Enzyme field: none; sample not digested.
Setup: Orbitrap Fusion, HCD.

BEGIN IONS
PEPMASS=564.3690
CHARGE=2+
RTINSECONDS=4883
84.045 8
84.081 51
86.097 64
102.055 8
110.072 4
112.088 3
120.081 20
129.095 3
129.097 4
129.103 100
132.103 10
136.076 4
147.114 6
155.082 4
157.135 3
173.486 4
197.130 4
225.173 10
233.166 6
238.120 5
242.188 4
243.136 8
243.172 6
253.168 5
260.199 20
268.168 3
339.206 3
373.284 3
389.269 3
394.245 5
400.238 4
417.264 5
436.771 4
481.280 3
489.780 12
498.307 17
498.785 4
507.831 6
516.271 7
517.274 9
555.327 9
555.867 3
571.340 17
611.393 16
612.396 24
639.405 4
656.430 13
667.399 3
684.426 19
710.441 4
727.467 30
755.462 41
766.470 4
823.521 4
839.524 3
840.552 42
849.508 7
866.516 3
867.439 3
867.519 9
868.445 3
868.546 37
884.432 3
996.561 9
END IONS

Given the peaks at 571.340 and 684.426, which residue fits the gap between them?
The spacing comes out at 113.086. That corresponds to leucine or isoleucine (L/I), residue mass 113.084.

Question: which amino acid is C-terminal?
That is leucine or isoleucine (L/I).

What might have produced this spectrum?
RLFPGLAIKI, 0.98

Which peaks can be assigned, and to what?
84.081 [immonium K-NH3], 86.097 [immonium L/I], 112.088 [immonium R-NH3], 120.081 [immonium F], 132.103 [y1], 242.188 [y2-H2O], 243.172 [y2-NH3], 253.168 [b2-NH3], 260.199 [y2], 268.168 [int. PGL], 339.206 [int. PGLA], 373.284 [y3], 389.269 [a3], 400.238 [b3-NH3], 417.264 [b3], 571.340 [b5], 656.430 [a6], 667.399 [b6-NH3], 684.426 [b6], 727.467 [a7], 755.462 [b7], 840.552 [a8], 868.546 [b8]
Probably mixed in: RLIDLPGTEL (2+, m/z 563.83): 498.307 [b4], 516.271 [y5], 611.393 [b5], 866.516 [b8]